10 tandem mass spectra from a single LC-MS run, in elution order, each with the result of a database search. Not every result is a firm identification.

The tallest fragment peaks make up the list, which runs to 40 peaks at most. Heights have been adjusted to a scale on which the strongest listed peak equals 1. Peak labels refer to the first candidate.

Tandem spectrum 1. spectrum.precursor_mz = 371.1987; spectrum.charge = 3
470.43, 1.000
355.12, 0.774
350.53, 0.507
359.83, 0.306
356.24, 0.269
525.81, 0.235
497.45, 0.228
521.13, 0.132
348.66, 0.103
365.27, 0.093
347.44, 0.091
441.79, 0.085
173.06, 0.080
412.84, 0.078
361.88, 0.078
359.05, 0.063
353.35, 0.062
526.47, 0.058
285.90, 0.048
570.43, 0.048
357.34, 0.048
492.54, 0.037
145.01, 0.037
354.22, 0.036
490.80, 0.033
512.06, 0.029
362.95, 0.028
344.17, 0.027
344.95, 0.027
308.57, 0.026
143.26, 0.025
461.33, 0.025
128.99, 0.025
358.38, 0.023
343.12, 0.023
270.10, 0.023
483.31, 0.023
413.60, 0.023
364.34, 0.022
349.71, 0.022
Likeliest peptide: no confident match

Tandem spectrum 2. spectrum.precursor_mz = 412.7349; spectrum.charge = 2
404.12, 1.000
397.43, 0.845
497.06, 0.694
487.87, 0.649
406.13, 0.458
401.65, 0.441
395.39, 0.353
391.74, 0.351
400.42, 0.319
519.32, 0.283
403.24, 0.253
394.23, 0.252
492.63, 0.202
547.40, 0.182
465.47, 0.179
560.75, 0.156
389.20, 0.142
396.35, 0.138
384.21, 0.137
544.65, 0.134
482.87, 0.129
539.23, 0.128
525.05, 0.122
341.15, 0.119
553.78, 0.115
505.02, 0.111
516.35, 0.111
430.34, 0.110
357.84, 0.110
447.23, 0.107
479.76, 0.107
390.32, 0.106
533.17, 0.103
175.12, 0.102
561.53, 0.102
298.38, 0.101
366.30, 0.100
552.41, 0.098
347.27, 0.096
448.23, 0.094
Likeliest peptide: unidentified

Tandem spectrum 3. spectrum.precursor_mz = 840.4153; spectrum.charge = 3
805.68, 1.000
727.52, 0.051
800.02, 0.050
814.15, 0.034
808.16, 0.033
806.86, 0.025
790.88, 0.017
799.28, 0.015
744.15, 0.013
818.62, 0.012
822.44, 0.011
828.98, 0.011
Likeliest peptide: unknown

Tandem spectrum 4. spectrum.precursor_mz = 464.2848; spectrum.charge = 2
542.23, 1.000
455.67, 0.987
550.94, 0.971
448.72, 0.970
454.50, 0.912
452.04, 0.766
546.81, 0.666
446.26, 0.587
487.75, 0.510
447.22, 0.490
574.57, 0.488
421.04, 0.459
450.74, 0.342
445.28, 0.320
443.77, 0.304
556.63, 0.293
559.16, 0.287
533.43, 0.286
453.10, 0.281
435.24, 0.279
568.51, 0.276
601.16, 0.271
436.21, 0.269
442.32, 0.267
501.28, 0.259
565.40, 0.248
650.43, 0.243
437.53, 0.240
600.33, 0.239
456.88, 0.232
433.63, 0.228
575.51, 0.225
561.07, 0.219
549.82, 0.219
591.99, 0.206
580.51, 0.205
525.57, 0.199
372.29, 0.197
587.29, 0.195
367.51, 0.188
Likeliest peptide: none found

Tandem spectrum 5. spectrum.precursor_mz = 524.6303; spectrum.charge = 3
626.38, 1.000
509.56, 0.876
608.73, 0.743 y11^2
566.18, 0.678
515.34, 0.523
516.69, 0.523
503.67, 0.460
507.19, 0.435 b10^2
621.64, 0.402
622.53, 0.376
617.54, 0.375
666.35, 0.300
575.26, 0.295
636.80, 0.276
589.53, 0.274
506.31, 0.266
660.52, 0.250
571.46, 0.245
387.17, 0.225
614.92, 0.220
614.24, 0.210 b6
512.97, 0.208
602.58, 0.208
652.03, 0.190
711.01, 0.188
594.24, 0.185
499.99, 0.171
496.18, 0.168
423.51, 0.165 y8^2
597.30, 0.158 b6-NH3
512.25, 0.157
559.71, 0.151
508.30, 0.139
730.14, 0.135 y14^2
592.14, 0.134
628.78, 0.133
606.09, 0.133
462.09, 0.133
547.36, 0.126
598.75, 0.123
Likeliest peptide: LAGDEKIQSAVATLR
Probability: 0.35

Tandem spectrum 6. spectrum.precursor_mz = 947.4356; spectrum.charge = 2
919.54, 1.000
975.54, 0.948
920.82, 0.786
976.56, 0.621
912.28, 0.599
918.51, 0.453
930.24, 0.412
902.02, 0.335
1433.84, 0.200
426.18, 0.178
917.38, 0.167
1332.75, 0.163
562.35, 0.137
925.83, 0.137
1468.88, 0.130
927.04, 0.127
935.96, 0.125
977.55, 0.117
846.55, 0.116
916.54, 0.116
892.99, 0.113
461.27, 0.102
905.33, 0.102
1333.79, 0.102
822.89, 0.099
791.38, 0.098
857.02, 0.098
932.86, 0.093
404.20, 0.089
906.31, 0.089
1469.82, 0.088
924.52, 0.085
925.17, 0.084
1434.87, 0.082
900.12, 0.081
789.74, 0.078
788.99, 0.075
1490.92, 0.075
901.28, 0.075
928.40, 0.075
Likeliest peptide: not identified

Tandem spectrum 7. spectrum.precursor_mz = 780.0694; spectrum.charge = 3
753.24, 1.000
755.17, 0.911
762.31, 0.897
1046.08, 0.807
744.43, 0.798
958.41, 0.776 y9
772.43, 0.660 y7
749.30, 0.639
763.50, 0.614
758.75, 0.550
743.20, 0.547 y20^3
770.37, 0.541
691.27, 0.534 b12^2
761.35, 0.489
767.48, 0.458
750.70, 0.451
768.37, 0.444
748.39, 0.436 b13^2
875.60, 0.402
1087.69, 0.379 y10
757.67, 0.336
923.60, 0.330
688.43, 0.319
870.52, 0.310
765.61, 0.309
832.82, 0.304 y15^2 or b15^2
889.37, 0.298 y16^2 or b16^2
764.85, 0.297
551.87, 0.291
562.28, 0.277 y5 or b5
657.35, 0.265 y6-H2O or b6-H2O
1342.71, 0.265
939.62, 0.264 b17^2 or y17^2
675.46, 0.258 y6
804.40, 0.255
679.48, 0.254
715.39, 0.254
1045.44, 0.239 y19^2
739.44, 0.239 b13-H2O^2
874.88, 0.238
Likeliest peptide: [-17.0265]-QHPDTLKFTSIEDAPITVQSK
Probability: 0.99
Cleavages seen: 7 of 20
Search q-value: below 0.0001

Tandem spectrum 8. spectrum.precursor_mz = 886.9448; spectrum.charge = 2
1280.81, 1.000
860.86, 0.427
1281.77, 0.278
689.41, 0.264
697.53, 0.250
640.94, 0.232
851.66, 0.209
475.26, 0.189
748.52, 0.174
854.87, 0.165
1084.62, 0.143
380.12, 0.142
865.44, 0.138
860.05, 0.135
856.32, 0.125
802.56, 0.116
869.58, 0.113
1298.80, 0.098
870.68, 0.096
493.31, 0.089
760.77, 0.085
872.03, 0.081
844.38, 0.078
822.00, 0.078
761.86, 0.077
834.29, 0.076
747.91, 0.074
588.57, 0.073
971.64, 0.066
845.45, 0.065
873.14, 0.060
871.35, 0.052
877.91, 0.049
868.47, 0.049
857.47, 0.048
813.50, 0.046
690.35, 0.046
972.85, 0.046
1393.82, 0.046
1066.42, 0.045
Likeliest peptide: not identified

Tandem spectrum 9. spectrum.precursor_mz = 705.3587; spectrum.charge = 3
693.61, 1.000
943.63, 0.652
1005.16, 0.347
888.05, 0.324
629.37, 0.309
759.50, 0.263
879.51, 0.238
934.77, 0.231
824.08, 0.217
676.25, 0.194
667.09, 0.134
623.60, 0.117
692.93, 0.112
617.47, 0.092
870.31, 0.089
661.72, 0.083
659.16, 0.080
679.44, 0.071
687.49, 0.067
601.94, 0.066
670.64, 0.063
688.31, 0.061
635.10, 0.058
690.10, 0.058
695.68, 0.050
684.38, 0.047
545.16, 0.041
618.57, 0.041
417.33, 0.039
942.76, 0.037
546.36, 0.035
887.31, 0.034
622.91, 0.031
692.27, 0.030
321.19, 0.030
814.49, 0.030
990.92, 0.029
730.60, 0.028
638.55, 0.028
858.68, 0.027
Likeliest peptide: unknown

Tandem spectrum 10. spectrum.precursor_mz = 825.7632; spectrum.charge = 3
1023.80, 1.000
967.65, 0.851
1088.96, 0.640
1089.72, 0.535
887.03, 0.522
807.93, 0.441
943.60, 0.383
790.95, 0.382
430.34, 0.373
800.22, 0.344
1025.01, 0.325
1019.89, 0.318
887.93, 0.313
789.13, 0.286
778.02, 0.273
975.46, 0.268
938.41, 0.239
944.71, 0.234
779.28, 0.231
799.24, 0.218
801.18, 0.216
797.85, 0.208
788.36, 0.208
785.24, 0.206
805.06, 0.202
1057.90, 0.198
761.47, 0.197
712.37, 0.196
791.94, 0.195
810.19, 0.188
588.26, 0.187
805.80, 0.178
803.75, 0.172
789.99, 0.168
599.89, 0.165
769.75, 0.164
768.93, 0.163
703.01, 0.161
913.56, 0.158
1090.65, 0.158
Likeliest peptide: unknown

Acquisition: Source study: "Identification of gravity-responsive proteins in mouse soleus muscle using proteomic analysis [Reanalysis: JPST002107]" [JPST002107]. Material from Mus musculus was analysed. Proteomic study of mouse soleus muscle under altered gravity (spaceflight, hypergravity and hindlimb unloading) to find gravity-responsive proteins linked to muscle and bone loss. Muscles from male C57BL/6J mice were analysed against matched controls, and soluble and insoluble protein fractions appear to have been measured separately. Recorded for this sample: strain: C57BL/6J; material: soleus muscle; treatment: hindlimb unloading. Enzymatic digestion was performed using trypsin. Mass spectrometer used: LTQ Orbitrap Elite. Low-resolution MS/MS; allow 0.5 m/z on fragment masses.